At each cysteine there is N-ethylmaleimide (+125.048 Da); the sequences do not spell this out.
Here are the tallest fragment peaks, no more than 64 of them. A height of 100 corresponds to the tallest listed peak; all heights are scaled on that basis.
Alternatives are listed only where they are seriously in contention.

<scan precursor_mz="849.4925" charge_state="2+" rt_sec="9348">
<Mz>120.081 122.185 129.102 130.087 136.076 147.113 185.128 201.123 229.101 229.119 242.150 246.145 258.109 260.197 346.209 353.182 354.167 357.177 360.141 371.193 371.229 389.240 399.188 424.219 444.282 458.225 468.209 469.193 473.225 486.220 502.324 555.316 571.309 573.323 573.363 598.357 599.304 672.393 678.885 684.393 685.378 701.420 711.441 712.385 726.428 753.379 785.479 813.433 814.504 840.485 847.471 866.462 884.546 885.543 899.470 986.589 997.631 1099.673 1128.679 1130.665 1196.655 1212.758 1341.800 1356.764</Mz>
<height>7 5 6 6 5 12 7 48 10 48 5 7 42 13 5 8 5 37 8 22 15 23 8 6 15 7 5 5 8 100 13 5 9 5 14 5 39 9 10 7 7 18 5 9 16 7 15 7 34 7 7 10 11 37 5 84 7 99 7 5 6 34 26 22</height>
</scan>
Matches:
* DIQEIITALQAIELK (0.99)
Modified residues: none; Formula: C76H132N18O25; Cleavages seen: 13 of 14; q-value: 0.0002; Observed mass: 1696.970 Da; Stretches of unproven order: D1-I2
Fragment matches:
y1	147.113
y2	260.197
y3	389.240
y4	502.324
y5	573.363
y6	701.420
y7	814.504
y8	885.543
y9	986.589
y10	1099.673
y11	1212.758
y12	1341.800
b2	229.119
b3	357.177
b4	486.220
b5	599.304
b6	712.385
b7	813.433
b11	1196.655
y1-H2O	129.102
y1-NH3	130.087
y3-H2O	371.229
y6-NH3	684.393
y13-H2O++	726.428
b4-H2O	468.209
b4-NH3	469.193
b8-H2O	866.462
a2	201.123
a4	458.225
a5	571.309
parent-H2O++	840.485
int. AL	185.128
int. IQ	242.150
int. QE	258.109
int. IQE-H2O	353.182
int. IQE	371.193

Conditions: This sample is of Drosophila melanogaster origin. Recorded for this sample: strain: S2R+; material: cells; silac mix: Hakai knockdown (heavy) vs lacZ control knockdown (light), forward. Digest: trypsin. The fragmentation method was HCD, and the measurements were made on Q Exactive Plus.